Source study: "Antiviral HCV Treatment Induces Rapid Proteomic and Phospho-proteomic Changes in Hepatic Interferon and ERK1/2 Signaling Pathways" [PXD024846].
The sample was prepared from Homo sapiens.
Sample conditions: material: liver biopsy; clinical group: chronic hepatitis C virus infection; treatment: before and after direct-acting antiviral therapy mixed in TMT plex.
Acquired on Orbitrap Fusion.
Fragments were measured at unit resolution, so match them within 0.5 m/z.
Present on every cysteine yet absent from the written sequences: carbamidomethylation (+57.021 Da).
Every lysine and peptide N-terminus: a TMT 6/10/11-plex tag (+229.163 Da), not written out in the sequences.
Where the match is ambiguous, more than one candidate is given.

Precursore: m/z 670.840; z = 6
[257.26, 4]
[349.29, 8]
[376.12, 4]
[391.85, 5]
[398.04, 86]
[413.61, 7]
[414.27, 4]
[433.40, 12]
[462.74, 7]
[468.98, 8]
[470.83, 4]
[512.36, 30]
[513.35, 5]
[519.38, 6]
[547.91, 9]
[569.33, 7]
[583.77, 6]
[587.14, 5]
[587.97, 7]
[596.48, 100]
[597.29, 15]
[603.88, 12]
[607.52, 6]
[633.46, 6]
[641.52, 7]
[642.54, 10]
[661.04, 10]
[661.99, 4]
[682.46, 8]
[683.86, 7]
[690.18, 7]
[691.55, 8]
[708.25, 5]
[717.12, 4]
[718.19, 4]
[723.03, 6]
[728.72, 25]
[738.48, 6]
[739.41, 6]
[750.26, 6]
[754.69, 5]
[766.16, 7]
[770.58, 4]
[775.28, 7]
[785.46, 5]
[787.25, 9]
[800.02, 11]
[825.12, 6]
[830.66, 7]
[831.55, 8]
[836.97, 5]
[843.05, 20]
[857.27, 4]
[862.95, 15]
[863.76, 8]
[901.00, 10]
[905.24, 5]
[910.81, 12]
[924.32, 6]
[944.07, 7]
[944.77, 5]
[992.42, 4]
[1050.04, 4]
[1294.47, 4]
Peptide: AAS(ph)QQEIEQSIETLNM(ox)LM(ox)LDLEPASAAAPLHK (95%)
Modifications: phosphorylation on S3, oxidation on M16 and oxidation on M18; Elemental formula: C164[13C]8H286N41[15N]2O60PS2; Protein: Tensin-1 (TNS1, Q9HBL0); Position in protein: 824-855; Protein's organism: Homo sapiens; Precursor neutral mass: 4018.996 Da; Residues the ladder does not order: A1-E6, I7-I11, N15-M16, L17-M18, L19-L21, S25-A26, A28-K32
Explained peaks: y10²⁺ = 596.48, y5²⁺ = 398.04, y8²⁺ = 512.36, y18³⁺ = 728.72, y21³⁺ = 843.05, b13²⁺ = 862.95, y6²⁺ = 433.40, y20³⁺ = 800.02, b10-H3PO4²⁺ = 642.54, y11²⁺ = 661.04, y9²⁺ = 547.91, b5-H3PO4²⁺ = 349.29, y14²⁺ = 831.55, b4-H3PO4 = 569.33, b6 = 924.32, b16²⁺ = 1050.04